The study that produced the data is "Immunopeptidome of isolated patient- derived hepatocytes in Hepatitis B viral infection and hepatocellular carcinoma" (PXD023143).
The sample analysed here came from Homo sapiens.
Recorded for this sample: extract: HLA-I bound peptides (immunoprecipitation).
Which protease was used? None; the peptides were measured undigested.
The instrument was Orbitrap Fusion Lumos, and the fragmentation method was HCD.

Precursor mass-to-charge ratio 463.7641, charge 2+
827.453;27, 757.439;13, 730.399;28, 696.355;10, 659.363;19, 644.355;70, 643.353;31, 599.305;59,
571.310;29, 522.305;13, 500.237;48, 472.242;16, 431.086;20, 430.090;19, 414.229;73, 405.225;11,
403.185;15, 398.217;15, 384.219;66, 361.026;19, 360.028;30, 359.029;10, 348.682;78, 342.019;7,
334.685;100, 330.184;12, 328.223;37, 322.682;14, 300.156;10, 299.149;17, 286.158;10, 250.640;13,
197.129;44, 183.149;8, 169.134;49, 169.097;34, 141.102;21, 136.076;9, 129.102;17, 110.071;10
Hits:
1. VPAHGHPVI - 99%
Modified residues: none
Calculated mass: 925.5134 Da
Cleavages seen: 7 of 8
Observed mass: 925.514 Da
Order not shown by the fragments: G5-H6
Assignments:
- imm H, 110.071
- int(PA-CO), 141.102
- int(PA), 169.097
- a2, 169.134
- b2, 197.129
- b6++, 300.156
- y3, 328.223
- y6++, 330.184
- b7++, 348.682
- b8++, 398.217
- int(AHGH), 403.185
- b4, 405.225
- y8++, 414.229
- int(PAHGH), 500.237
- y5, 522.305
- a6, 571.310
- b6, 599.305
- y6, 659.363
- b7, 696.355
- y7, 730.399
- y8, 827.453